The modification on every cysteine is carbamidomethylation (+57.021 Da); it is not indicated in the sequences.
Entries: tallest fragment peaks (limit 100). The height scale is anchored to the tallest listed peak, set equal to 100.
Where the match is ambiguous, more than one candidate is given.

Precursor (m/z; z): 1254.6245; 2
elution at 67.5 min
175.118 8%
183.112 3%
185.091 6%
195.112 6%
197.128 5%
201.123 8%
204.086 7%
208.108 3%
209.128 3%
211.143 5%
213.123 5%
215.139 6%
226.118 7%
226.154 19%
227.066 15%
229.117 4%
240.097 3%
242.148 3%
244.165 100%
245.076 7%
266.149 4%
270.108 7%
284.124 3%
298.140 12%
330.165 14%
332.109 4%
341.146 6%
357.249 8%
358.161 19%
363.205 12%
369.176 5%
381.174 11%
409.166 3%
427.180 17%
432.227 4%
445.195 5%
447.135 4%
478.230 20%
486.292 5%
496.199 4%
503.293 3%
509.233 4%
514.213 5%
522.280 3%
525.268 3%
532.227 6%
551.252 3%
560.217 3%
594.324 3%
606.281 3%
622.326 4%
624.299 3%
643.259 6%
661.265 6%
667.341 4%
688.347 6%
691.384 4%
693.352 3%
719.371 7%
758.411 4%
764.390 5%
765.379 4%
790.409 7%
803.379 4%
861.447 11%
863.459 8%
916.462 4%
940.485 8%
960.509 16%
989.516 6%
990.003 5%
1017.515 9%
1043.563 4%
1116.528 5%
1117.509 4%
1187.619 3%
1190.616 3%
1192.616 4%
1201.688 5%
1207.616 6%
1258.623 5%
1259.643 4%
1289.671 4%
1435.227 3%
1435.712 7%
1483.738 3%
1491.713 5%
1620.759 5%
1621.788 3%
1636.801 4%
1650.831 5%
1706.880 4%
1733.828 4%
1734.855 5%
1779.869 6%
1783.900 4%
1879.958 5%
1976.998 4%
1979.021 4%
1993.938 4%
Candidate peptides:
1. (ac)-SDLSSPPPADQLAAVTLDSDEIPK: 50%
2. (ac)-SDISSPPPADQLAAVTLDSDEIPK: 50%
The I/L forms fit the peaks equally well.
Precursor neutral mass: 2507.234 Da
Matched peaks under the best match: 226.154: y2-H2O+, 227.066: b2-H2O+, 242.148: int(AAV), 244.165: y2+, 245.076: b2+, 266.149: int(PPA), 284.124: int(PAD), 330.165: a3+, 332.109: int(SDE), 357.249: y3+, 358.161: b3+, 363.205: int(PPPA), 369.176: int(SSPP), 381.174: int(PPAD), 427.180: b4-H2O+, 445.195: b4+, 447.135: int(DSDE), 478.230: int(PPPAD), 486.292: y4+, 509.233: int(PPADQ), 514.213: b5-H2O+, 525.268: int(PADQL), 532.227: b5+, 688.347: y6+, 803.379: y7+, 916.462: y8+, 940.485: y18++, 1017.515: y9+, 1187.619: y11+, 1491.713: b15+, 1879.958: y18+, 1976.998: y19+

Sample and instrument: The peptides result from digestion with trypsin. Frag. method: HCD.